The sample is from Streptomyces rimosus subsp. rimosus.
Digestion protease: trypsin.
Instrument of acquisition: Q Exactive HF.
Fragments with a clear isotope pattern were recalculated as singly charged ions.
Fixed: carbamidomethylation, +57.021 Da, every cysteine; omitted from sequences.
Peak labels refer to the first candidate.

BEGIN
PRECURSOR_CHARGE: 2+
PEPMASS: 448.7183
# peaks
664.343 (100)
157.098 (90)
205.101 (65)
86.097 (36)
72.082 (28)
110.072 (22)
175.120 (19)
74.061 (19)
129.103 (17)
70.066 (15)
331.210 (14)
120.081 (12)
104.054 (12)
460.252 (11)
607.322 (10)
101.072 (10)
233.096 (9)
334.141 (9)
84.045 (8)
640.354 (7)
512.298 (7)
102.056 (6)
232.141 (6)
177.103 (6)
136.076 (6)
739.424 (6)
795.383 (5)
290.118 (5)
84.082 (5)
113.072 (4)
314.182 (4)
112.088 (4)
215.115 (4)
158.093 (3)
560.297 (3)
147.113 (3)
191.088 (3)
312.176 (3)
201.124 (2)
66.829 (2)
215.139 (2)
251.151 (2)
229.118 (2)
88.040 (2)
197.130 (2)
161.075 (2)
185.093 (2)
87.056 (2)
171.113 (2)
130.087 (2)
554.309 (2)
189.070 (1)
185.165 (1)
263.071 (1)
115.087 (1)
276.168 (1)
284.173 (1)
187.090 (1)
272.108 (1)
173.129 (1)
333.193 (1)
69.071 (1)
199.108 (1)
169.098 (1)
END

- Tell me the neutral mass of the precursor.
  Computed: 895.422 Da. Method: (m/z − 1.00728) × 2.

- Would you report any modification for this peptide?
  No, none.

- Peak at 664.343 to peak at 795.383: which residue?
  The gap equals 131.040 and corresponds to methionine (M), which has a residue mass of 131.040.

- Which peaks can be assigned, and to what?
  72.082 = immonium V, 74.061 = a1+, 84.045 = immonium E-H2O, 102.056 = immonium E, 104.054 = immonium M, 112.088 = immonium R-NH3, 120.081 = immonium F, 129.103 = internal VG-CO, 157.098 = internal VG, 158.093 = y1-NH3+, 161.075 = internal MG-CO, 175.120 = y1+, 189.070 = internal MG, 201.124 = internal EV-CO, 205.101 = a2+, 215.115 = y2-NH3+, 229.118 = internal EV, 232.141 = y2+, 233.096 = b2+, 272.108 = b3-H2O+, 290.118 = b3+, 314.182 = y3-NH3+, 331.210 = y3+, 334.141 = internal GFE, 460.252 = y4+, 607.322 = y5+, 664.343 = y6+, 795.383 = y7+

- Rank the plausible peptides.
    TMGFEVGR (confident)

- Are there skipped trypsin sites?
  No missed sites.

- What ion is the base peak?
  The signal at m/z 664.343 is annotated y6+: the last 6 residues (GFEVGR), charge 1+.